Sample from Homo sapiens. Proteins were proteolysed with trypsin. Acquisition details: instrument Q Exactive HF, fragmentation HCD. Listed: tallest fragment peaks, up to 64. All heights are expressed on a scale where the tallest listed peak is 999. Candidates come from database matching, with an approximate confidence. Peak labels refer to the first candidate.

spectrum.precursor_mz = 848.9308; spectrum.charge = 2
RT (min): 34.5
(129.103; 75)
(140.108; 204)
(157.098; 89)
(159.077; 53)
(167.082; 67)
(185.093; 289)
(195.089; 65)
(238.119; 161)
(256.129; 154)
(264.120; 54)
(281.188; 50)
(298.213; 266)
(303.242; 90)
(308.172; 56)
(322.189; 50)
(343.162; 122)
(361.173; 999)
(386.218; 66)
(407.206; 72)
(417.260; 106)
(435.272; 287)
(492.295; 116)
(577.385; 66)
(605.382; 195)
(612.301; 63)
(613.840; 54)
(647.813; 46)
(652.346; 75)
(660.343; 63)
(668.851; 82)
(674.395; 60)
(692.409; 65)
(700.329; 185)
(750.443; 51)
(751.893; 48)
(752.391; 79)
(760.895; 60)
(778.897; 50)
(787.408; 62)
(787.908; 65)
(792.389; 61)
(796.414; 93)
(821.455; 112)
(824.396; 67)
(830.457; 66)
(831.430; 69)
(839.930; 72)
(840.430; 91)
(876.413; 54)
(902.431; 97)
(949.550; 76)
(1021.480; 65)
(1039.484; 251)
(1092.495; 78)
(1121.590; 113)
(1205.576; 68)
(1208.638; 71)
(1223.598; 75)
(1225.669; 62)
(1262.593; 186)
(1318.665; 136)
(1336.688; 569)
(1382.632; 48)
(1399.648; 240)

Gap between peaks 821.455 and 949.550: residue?
The spacing of 128.095 matches lysine (K), whose residue mass is 128.095.

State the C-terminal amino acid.
S (serine).

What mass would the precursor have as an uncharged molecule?
Mass (neutral) 1695.847 Da, computed as (m/z − 1.00728) × 2.

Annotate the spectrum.
361.173 is y4 | 1336.688 is b12 | 185.093 is internal-PS | 435.272 is b3 | 298.213 is b2 | 1399.648 is y14 | 605.382 is b5 | 1262.593 is y13 | 700.329 is y14^2+ | 238.119 is internal-PSA-18 | 256.129 is internal-PSA | 1318.665 is b12-18 | 343.162 is y4-18 | 492.295 is b4 | 1121.590 is b10 | 821.455 is b7 | 417.260 is b3-18 | 796.414 is b15^2+ | 840.430 is parent-17^2+ | 157.098 is internal-PS-28 | 668.851 is b12^2+ | 752.391 is b14-18^2+ iso1 | 1092.495 is y11 | 949.550 is b8 | 839.930 is parent-18^2+ | 1208.638 is b11 | 1205.576 is y12 | 167.082 is internal-PS-18 | 577.385 is a5 | 692.409 is b6 | 787.908 is b15-17^2+ | 195.089 is internal-HG | 660.343 is b12-17^2+ | 787.408 is b15-18^2+ | 792.389 is y15^2+ | 674.395 is b6-18 | 760.895 is b14^2+ | 308.172 is internal-HGL | 264.120 is y3 | 876.413 is y9 | 159.077 is y2-18 | 281.188 is b2-17 | 322.189 is internal-K[+56.0262]H | 751.893 is b14-18^2+ | 1382.632 is y14-17

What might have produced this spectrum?
IK[+56.0262]HGLSEKGDSQPSAS
How sure: 0.90

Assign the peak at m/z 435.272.
The m/z 435.272 peak is b3, meaning the first 3 residues (IKH), charge 1+.

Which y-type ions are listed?
y3, y4, y9, y11, y12, y13, y14 and y15.

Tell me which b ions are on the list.
b2, b3, b4, b5, b6, b7, b8, b10, b11, b12, b14 and b15.